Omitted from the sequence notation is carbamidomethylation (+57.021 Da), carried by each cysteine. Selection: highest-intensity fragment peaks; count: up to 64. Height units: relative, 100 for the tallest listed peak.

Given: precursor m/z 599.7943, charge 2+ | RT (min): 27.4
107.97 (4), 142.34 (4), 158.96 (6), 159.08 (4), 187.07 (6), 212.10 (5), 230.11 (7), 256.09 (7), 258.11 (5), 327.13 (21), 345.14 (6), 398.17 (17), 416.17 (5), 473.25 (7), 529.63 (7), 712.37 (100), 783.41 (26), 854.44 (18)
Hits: {"DASAAAPAAPSGGR": "90%"}
Molecular formula: C48H79N17O19; Calculated mass: 1197.5738 Da; Error: +0.2 ppm; Share of listed intensity explained: 90%; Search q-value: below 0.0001; Measured neutral mass: 1197.574 Da
Labelled peaks: y8 at 712.37, y9 at 783.41, b4-H2O at 327.13, y10 at 854.44, b5-H2O at 398.17, b3-H2O at 256.09, internal-ASA at 230.11, y5 at 473.25, b2 at 187.07, b4 at 345.14, internal-ASA-H2O at 212.10, b5 at 416.17, a2 at 159.08

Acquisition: Biological source: Chlamydomonas reinhardtii. Conditions of this sample: material: soluble secretome of mating gametes; extract: SDS-PAGE gel slice, tryptic digest. The protein sample was treated with trypsin for digestion. For these measurements the instrument was Orbitrap Fusion.